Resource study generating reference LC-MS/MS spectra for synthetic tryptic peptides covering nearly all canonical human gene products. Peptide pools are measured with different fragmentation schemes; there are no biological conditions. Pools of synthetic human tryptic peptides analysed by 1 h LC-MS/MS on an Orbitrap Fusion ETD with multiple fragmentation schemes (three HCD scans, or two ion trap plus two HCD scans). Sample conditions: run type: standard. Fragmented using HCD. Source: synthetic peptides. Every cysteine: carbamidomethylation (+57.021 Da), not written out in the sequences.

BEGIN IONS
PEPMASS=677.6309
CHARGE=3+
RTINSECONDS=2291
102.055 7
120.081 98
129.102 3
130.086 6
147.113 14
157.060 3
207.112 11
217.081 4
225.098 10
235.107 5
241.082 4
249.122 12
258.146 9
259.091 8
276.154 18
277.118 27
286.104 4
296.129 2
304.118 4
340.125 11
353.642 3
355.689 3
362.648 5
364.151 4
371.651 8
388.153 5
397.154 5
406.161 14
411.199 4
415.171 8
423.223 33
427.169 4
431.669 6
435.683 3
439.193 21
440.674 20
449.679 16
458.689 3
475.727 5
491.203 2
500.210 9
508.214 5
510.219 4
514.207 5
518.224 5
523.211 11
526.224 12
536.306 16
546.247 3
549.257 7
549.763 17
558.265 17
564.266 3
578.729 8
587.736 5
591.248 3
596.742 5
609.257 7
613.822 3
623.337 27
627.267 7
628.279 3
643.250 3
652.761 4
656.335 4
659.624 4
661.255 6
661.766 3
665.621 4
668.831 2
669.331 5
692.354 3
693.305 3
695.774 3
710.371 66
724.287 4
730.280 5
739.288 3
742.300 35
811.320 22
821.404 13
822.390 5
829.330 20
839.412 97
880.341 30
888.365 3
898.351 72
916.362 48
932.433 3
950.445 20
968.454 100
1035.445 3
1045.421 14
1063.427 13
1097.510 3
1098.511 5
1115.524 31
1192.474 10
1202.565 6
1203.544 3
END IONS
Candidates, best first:
1) SHDVSTDSSFEESSLFEK (prob. 99%)
Mods: none | Molecular formula: C86H127N21O36 | Calculated monoisotopic mass: 2029.8753 Da | Precursor mass error: -2.2 ppm | Intensity explained: 84% | Cleavages seen: 16 of 17 | Order not fixed by the main ion series: S1-H2
Ion assignments:
  147.113 y(1)
  276.154 y(2)
  423.223 y(3)
  536.306 y(4)
  623.337 y(5)
  710.371 y(6)
  355.689 y(6)²⁺
  839.412 y(7)
  968.454 y(8)
  1115.524 y(9)
  558.265 y(9)²⁺
  1202.565 y(10)
  225.098 b(2)
  340.125 b(3)
  439.193 b(4)
  526.224 b(5)
  627.267 b(6)
  742.300 b(7)
  371.651 b(7)²⁺
  829.330 b(8)
  415.171 b(8)²⁺
  916.362 b(9)
  458.689 b(9)²⁺
  1063.427 b(10)
  1192.474 b(11)
  596.742 b(11)²⁺
  661.255 b(12)²⁺
  129.102 y(1)-H2O
  130.086 y(1)-NH3
  258.146 y(2)-H2O
  692.354 y(6)-H2O
  821.404 y(7)-H2O
  822.390 y(7)-NH3
  411.199 y(7)-H2O²⁺
  950.445 y(8)-H2O
  475.727 y(8)-H2O²⁺
  1097.510 y(9)-H2O
  549.257 y(9)-H2O²⁺
  508.214 b(5)-H2O
  609.257 b(6)-H2O
  724.287 b(7)-H2O
  362.648 b(7)-H2O²⁺
  811.320 b(8)-H2O
  406.161 b(8)-H2O²⁺
  898.351 b(9)-H2O
  449.679 b(9)-H2O²⁺
  1045.421 b(10)-H2O
  523.211 b(10)-H2O²⁺
  587.736 b(11)-H2O²⁺
  695.774 b(13)-H2O²⁺
  739.288 b(14)-H2O²⁺
  888.365 a(9)
  207.112 internal SF-CO
  217.081 internal TD
  235.107 internal SF
  241.082 internal EE-H2O
  249.122 internal FE-CO
  259.091 internal EE
  277.118 internal FE
  364.151 internal SFE
  102.055 immonium E
  120.081 immonium F